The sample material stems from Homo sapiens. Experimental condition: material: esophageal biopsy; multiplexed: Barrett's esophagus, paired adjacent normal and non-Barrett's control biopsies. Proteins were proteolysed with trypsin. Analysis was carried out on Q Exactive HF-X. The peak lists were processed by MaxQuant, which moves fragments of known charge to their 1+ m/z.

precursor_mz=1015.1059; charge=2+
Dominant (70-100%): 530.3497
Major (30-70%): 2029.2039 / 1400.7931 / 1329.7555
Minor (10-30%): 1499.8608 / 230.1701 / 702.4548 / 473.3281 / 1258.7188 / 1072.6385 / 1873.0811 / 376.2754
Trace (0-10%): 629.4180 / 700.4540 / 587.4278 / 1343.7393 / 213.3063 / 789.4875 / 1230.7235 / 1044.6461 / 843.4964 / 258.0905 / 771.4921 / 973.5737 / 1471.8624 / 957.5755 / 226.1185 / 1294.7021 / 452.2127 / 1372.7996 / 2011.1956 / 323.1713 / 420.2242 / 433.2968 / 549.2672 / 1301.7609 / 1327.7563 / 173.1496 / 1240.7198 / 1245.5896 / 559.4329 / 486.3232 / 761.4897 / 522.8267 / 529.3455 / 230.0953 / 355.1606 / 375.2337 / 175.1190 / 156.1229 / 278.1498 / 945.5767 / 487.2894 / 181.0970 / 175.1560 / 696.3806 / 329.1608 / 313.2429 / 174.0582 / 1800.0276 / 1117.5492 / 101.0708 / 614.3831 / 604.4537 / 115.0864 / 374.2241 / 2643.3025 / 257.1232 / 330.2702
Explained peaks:
530.35 y3
2029.20 p
1400.79 b9
1329.76 b8
1499.86 b10
230.17 cleaved tag
702.45 b2
1258.72 b7
1072.64 b6
376.28 y1
629.42 y4
700.45 y5
587.43 b1
789.49 b3
1230.72 a7
1044.65 a6
771.49 y6
973.57 b5
1471.86 a10
957.58 y7
1372.80 a9
433.30 y2
1301.76 a8
1327.76 y11
1240.72 y10
559.43 a1
761.49 a3
945.58 a5
329.16 int. WAA
Rank 1: [+229.1629]-K[+229.1629]DSPSVWAAVPGK[+229.1629], 0.99
Mods: a TMT 6/10/11-plex tag on the N-terminus, a TMT 6/10/11-plex tag on K1 and a TMT 6/10/11-plex tag on K13 | Formula: C85[13C]12H156N19[15N]3O24 | Calculated mass: 2028.1976 Da | Precursor mass error: -0.2 ppm | Bond coverage: 11 of 12 | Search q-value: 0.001 | Species: Homo sapiens